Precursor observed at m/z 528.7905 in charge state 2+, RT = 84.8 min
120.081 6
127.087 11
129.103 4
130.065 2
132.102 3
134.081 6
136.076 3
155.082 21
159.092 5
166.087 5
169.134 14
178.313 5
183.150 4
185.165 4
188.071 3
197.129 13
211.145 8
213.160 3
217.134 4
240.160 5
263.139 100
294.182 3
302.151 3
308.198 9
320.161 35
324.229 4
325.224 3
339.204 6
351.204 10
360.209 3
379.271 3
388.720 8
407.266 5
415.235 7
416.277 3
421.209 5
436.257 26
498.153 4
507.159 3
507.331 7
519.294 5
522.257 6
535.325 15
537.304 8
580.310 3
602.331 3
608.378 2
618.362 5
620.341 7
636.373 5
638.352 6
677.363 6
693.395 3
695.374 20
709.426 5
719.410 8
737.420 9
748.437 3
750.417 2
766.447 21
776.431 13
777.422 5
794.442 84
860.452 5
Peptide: VPPLQTTGPF (prob. 98%)
Elemental formula: C50H77N11O14
Monoisotopic mass: 1055.5651 Da
Matched intensity: 77%
Backbone bonds with an ion: 8 of 9
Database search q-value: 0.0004
Source protein: Cubilin (CUBN, O60494)
Residues: 670-679
Taxon: Homo sapiens
Stretches of unproven order: V1-P2
Assignments:
120.08 → Imm-F
127.09 → internal GP-CO
155.08 → internal GP
166.09 → y(1)
169.13 → a(2)
183.15 → internal PL-CO
197.13 → b(2)
211.15 → internal PL
263.14 → y(2)
294.18 → b(3)
302.15 → y(3)-H2O
308.20 → internal PPL
320.16 → y(3)
339.20 → internal PLQ
379.27 → a(4)
407.27 → b(4)
421.21 → y(4)
436.26 → internal PPLQ
507.33 → a(5)
522.26 → y(5)
535.33 → b(5)
537.30 → internal PPLQT
608.38 → a(6)
618.36 → b(6)-H2O
636.37 → b(6)
638.35 → internal PPLQTT
709.43 → a(7)
719.41 → b(7)-H2O
737.42 → b(7)
766.45 → a(8)
776.43 → b(8)-H2O
777.42 → b(8)-NH3
794.44 → b(8)
860.45 → y(8)

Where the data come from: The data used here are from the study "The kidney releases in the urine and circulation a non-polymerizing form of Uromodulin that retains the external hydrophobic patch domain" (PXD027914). Organism: Homo sapiens. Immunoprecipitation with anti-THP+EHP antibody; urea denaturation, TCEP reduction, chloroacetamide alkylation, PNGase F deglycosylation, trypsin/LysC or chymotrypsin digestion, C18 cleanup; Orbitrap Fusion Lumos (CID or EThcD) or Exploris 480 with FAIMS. Experimental condition: method: Orbitrap Fusion Lumos, chymotrypsin digest, EThcD. Digest: chymotrypsin. The fragmentation method was HCD.